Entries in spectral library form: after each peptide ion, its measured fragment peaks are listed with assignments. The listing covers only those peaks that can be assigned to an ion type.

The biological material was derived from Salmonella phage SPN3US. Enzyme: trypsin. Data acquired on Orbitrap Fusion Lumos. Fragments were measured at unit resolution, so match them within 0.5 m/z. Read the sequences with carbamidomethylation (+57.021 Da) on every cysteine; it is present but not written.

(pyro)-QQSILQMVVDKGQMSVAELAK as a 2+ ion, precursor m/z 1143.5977
{129.13, 1761} y1-H2O,
{147.11, 1893} y1,
{200.16, 1002} y2-H2O,
{201.16, 1682} y2-NH3,
{212.11, 972} a2,
{218.13, 2091} y2,
{240.14, 1687} b2,
{309.15, 1276} b3-H2O,
{314.16, 1250} y3-NH3,
{327.11, 3936} b3,
{331.16, 2175} y3,
{412.27, 4739} a4,
{422.16, 4497} b4-H2O,
{440.18, 10000} b4,
{441.16, 2466} b4 isotope,
{460.29, 1212} y4,
{531.19, 1982} y5,
{553.23, 5776} b5,
{554.24, 2505} b5 isotope,
{613.26, 1376} y6-NH3,
{681.26, 2505} b6,
{682.31, 1157} b6 isotope,
{812.36, 2917} b7,
{1033.42, 1731} y10
Assignment confidence: 99%